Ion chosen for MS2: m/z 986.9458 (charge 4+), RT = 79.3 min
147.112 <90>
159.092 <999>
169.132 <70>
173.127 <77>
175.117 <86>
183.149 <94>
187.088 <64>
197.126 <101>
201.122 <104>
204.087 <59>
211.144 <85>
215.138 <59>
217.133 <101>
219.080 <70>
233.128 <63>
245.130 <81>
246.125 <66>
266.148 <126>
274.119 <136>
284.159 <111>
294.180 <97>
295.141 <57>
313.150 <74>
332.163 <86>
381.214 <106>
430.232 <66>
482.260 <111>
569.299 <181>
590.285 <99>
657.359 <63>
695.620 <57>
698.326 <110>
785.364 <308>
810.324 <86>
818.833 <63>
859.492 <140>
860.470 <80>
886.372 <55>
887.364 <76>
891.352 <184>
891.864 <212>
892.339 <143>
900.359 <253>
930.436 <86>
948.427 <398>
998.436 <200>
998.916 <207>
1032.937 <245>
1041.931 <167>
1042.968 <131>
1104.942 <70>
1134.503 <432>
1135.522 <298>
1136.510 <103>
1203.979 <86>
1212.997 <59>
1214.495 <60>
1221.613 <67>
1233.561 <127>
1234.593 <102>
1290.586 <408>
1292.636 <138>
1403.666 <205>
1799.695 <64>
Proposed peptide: LPNTFC(+57.02)GENMHM(+15.99)TSYPVSWSSVIGVWYSESTSFK (low) or LPNTFC(+57.02)GENM(+15.99)HMTSYPVSWSSVIGVWYSESTSFK (low)
Protein's organism: Homo sapiens
Neutral mass: 3943.754 Da
Marked peaks (top candidate): 147.112: y1, 159.092: immonium W, 169.132: internal PV-CO, 183.149: a2, 197.126: internal PV, 211.144: b2, 266.148: internal PVS-H2O, 274.119: internal SW, 284.159: internal PVS, 294.180: y2, 295.141: internal PNT-H2O, 313.150: internal PNT, 381.214: y3, 482.260: y4, 569.299: y5, 698.326: y6, 785.364: y7, 810.324: b14-NH3²⁺, 818.833: b14²⁺, 891.352: b15-H2O²⁺, 891.864: b15-NH3²⁺, 900.359: b15²⁺, 930.436: y8-H2O, 948.427: y8, 998.436: b17²⁺, 1032.937: b18-H2O²⁺, 1041.931: b18²⁺, 1134.503: y9, 1212.997: b21-H2O²⁺, 1233.561: y10, 1290.586: y11, 1403.666: y12, 1799.695: b15

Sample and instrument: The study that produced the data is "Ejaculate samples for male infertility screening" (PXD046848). Sample source (organism): Homo sapiens. Experimental condition: material: seminal plasma; clinical group: healthy normozoospermic fertile. The digesting enzyme was trypsin. The experiment used Q Exactive HF as its mass spectrometer.